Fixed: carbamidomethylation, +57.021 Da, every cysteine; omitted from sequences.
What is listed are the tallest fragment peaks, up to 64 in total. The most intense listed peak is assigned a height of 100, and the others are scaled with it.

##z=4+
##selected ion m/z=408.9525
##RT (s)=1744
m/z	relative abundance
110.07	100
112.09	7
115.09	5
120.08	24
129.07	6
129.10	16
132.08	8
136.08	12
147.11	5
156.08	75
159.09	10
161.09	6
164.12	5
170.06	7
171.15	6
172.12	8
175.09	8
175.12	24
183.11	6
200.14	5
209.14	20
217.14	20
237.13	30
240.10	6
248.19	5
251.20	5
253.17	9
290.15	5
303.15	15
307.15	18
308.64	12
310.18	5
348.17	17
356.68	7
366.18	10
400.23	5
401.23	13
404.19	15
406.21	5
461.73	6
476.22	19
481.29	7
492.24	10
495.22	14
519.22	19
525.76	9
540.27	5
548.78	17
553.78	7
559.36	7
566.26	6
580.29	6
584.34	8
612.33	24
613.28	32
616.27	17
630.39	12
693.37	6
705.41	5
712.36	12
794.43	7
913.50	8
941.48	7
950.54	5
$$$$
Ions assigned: 175.12 = y1; 290.15 = y2; 476.22 = y3; 613.28 = y4; 307.15 = y4^2; 712.36 = y5; 356.68 = y5^2; 406.21 = y6^2; 237.13 = b2; 366.18 = b3; 495.22 = b4; 566.26 = b5; 461.73 = y7-NH3^2; 525.76 = y8-NH3^2; 348.17 = b3-H2O; 209.14 = a2; 110.07 = immonium H; 112.09 = immonium R-NH3; 159.09 = immonium W
Assignment: HVEEAQQVVHWDR (very high)
Mods: none | Monoisotopic mass: 1631.7805 Da | Intensity explained: 42% | Bonds covered: 10 of 12 | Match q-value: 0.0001 | From protein: Matrix remodeling-associated protein 8 (MXRA8, Q9BRK3) | Measured neutral mass: 1631.781 Da

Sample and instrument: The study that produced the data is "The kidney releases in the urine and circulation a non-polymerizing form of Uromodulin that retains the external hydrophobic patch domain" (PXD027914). Sample species: Homo sapiens. Sample conditions: material: urine; method: Orbitrap Exploris 480, FAIMS 3 compensation voltages, 180 min gradient. Protein digestion was performed with trypsin. Dissociation method: HCD.